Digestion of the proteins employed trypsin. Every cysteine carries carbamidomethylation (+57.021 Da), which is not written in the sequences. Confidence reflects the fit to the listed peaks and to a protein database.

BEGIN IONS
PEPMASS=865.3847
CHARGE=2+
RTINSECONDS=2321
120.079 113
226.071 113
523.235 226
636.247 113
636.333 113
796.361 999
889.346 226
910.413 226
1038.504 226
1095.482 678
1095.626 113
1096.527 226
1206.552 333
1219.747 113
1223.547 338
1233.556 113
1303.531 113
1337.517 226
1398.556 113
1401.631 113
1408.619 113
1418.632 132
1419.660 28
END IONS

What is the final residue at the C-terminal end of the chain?
Arginine (R)

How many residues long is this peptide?
Its length is 15 residues.

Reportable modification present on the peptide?
None to report.

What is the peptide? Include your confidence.
SSFANQGEICLCTSR
How sure: 0.99

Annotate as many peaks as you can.
120.08 → immonium F
523.24 → y4
636.33 → y5
796.36 → y6
1038.50 → y8
1095.48 → y9
1206.55 → y10-NH3
1223.55 → y10
1408.62 → y12

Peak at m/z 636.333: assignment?
The annotation at m/z 636.333 is y5, which stands for the last 5 residues (LCTSR), charge 1+.

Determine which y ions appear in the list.
y4, y5, y6, y8, y9, y10 and y12.

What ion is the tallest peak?
m/z 796.361 is identified as y6, representing the last 6 residues (CLCTSR), charge 1+.

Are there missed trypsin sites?
Zero.